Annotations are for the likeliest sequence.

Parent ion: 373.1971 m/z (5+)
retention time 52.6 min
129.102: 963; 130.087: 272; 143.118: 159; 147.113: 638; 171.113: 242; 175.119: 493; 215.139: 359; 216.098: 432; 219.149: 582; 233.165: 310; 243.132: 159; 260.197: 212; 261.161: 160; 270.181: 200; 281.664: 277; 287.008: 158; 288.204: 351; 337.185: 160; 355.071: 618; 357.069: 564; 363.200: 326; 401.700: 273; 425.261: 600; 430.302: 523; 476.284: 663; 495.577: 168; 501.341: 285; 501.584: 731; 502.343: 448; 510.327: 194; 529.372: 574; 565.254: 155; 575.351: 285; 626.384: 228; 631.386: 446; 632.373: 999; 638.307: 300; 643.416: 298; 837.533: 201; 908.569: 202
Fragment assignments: 175.119 -> y1, 233.165 -> a2, 261.161 -> b2, 281.664 -> y4²⁺, 288.204 -> y2, 337.185 -> y5²⁺, 401.700 -> y6²⁺, 425.261 -> y3, 501.584 -> y13³⁺, 565.254 -> y9-H2O²⁺, 638.307 -> y10²⁺
Suggested sequence: IFVGGIKEDTEE(-h2o)HHLR
Assignment confidence: 35%
Close rivals: IFVGGIKEDTE(-h2o)EHHLR (prob. 20%); LFVGGIKEDTE(-h2o)EHHLR (prob. 20%); IFVGGIKED(-h2o)TEEHHLR (prob. 5%); none of these (prob. 20%)
Precursor neutral mass: 1860.949 Da

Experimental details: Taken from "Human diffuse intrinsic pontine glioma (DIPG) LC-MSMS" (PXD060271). The material is from Homo sapiens. Sample conditions: material: cells; extract: anti-Flag immunoprecipitation. Enzyme: trypsin. Instrument: Q Exactive HF (fragmentation by HCD).